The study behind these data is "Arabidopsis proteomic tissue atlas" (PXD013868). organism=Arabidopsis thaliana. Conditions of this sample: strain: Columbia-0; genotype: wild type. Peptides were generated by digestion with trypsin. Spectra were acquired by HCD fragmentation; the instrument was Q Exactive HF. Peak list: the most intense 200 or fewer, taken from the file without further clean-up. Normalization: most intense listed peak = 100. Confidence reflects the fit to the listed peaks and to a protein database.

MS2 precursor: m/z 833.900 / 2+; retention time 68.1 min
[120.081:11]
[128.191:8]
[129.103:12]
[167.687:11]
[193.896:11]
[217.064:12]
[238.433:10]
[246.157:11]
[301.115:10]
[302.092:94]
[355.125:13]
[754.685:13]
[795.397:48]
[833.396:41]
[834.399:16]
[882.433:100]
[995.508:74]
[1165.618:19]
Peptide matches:
1. EENEGLISGSEYIAR (90%)
Modified residues: none | Elemental formula: C70H111N19O28 | Calculated mass: 1665.7846 Da | Share of listed intensity explained: 54% | Backbone bonds with an ion: 5 of 14 | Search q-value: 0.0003 | Measured neutral mass: 1665.785 Da
Explained peaks: 246.157 y2+, 301.115 internal-NEG, 355.125 b3-H2O+, 795.397 y7+, 882.433 y8+, 995.508 y9+, 1165.618 y11+